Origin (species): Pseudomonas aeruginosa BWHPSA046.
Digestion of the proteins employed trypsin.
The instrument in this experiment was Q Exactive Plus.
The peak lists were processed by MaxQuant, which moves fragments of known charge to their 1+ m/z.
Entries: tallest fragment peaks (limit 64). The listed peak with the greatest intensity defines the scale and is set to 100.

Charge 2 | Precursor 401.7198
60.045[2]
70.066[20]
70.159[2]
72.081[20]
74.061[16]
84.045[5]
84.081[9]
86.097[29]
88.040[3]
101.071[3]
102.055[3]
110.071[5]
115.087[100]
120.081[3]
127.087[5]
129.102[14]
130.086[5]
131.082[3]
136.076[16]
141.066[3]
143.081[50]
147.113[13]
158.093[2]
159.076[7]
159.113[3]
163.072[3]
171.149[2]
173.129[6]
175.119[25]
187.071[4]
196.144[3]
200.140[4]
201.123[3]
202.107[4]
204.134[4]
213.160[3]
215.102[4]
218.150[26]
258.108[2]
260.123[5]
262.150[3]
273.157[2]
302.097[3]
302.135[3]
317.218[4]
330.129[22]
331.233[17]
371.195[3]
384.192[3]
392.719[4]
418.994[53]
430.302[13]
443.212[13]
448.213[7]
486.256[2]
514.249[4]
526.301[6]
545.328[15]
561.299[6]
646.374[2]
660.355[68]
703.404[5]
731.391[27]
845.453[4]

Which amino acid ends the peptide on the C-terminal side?
It is lysine (K).

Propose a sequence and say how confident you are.
AADDVLAK
Reliability: 0.99

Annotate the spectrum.
72.081 imm. V | 84.081 imm. K-NH3 | 86.097 imm. L/I | 88.040 imm. D | 115.087 a2 | 129.102 y1-H2O | 130.086 y1-NH3 | 143.081 b2 | 147.113 y1 | 159.076 AD-CO internal | 187.071 AD internal | 200.140 y2-H2O | 201.123 y2-NH3 | 213.160 VL internal | 215.102 DV internal | 218.150 y2 | 258.108 b3 | 302.097 ADD internal | 330.129 DDV internal | 331.233 y3 | 430.302 y4 | 443.212 DDVL internal | 545.328 y5 | 660.355 y6 | 731.391 y7

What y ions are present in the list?
y1, y2, y3, y4, y5, y6 and y7.